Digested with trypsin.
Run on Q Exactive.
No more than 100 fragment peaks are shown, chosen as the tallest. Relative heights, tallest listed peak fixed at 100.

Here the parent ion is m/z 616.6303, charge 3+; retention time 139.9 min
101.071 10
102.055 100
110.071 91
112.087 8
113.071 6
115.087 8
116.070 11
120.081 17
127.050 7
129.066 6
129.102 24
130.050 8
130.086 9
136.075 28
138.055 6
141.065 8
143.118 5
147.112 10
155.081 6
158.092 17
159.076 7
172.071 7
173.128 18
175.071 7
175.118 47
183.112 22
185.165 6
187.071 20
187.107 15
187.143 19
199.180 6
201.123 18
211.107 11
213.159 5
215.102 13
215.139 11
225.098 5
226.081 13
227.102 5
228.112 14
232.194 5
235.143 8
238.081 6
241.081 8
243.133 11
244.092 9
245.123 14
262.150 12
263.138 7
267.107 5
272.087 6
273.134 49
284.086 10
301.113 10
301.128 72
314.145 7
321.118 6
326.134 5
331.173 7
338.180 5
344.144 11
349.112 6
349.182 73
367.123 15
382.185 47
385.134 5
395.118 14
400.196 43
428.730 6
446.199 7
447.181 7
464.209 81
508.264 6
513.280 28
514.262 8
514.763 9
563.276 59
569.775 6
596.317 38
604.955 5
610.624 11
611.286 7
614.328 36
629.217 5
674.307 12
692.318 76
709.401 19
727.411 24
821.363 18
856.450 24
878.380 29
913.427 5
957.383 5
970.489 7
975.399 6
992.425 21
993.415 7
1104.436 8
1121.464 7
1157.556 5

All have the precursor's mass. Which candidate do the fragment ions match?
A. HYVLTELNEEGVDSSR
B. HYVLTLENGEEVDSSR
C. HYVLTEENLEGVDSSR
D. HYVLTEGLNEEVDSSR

B (HYVLTLENGEEVDSSR).

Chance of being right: 0.99
What each peak is: Imm-E 102.055; Imm-H 110.071; Imm-R-NH3 112.087; Imm-Y 136.075; y1-NH3+ 158.092; GE-CO internal 159.076; NG internal 172.071; SS internal 175.071; y1+ 175.118; VL-CO internal 185.165; GE internal 187.071; VD-CO internal 187.107; LT-CO internal 187.143; VL internal 213.159; VD internal 215.102; LT internal 215.139; EN-H2O internal 226.081; YV-CO internal 235.143; LE internal 243.133; EN internal 244.092; y2-NH3+ 245.123; y2+ 262.150; YV internal 263.138; a2+ 273.134; ENG internal 301.113; b2+ 301.128; EVD-H2O internal 326.134; y3-H2O+ 331.173; EVD internal 344.144; y3+ 349.182; b3-H2O+ 382.185; b3+ 400.196; b7++ 428.730; y4-H2O+ 446.199; y4-NH3+ 447.181; y4+ 464.209; b4+ 513.280; b9++ 514.262; b9++ isotope 514.763; y5+ 563.276; b10-H2O++ 569.775; b5-H2O+ 596.317; precursor-H2O+++ 610.624; b5+ 614.328; y6-H2O+ 674.307; y6+ 692.318; b6-H2O+ 709.401; b6+ 727.411; y7+ 821.363; b7+ 856.450; y8+ 878.380; b8+ 970.489; y9-NH3+ 975.399; y9+ 992.425; y10-NH3+ 1104.436; y10+ 1121.464